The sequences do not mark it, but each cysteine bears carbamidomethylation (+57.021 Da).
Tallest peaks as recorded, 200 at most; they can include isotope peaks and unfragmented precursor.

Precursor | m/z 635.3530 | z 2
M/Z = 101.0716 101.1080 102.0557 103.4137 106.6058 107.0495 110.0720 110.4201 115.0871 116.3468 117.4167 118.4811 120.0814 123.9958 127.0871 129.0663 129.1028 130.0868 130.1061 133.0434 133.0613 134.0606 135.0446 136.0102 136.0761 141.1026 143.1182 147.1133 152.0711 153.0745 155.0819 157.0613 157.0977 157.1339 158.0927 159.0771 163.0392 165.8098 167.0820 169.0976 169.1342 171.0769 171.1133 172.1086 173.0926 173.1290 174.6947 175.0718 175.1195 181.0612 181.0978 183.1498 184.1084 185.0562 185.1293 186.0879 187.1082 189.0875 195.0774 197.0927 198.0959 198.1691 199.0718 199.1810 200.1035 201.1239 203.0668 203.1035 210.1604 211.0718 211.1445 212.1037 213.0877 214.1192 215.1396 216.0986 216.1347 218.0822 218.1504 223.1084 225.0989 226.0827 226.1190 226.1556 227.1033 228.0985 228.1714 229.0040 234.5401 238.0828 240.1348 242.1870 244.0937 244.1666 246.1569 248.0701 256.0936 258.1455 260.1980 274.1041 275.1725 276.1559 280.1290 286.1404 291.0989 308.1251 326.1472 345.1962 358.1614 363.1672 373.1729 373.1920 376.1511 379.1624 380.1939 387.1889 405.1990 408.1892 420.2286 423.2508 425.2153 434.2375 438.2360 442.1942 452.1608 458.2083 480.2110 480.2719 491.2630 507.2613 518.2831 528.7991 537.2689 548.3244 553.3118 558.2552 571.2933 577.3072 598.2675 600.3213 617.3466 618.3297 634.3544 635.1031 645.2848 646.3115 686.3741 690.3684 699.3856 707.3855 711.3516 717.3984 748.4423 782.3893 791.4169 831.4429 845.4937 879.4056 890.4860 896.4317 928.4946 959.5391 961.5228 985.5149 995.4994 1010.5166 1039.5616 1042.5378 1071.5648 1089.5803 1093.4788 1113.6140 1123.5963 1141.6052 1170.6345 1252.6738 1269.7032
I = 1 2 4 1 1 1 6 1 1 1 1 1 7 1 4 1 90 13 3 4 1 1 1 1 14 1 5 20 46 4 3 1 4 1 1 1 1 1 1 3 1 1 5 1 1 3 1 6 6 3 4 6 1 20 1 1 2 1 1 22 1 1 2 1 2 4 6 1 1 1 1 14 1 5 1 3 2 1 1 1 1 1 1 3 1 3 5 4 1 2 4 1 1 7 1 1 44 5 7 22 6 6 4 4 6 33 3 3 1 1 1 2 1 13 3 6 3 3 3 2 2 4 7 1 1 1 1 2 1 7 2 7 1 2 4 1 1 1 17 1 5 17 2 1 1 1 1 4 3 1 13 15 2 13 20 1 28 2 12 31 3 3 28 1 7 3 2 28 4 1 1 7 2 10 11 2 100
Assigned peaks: 147.1133 is y1 +K, 548.3244 is y4 +CLK, 748.4423 is y6 +LS, 845.4937 is y7 +P, 423.2508 is y7++, 959.5391 is y8 +N, 480.2719 is y8++, 528.7991 is y9++ +P, 1113.6140 is y10 +G, 1170.6345 is y11 +G, 157.0977 is b2 +VG, 214.1192 is b3 +G, 425.2153 is b5 +PN, 995.4994 is b10, 1123.5963 is b11 +K, 130.0868 is y1-NH3, 1039.5616 is y9-NH3, 577.3072 is y11-NH3++, 408.1892 is b5-NH3, 617.3466 is b7-H2O, 618.3297 is b7-NH3, 129.1028 is a2, 1269.7032 is p, 212.1037 is int GGP, 326.1472 is int GGPN, 458.2083 is int PLSC, 571.2933 is int PLSCL, 699.3856 is int PLSCLK, 101.1080 is immonium K, 133.0434 is immonium C(cam), 130.1061 is a2 isotope
Proposed peptide: VGGPNPLSCLKK
Estimated confidence: very likely, 90%
Chemical formula: C55H96N16O16S
Theoretical neutral mass: 1268.6911 Da
Cleavages seen: 9 of 11

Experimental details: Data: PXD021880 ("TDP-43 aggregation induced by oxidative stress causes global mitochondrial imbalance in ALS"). The sample was prepared from Mus musculus. Proteolysis was carried out with trypsin. Recorded on Q Exactive HF. These are deconvoluted peaks, so an ion of higher charge, the precursor included, can appear at its 1+ m/z.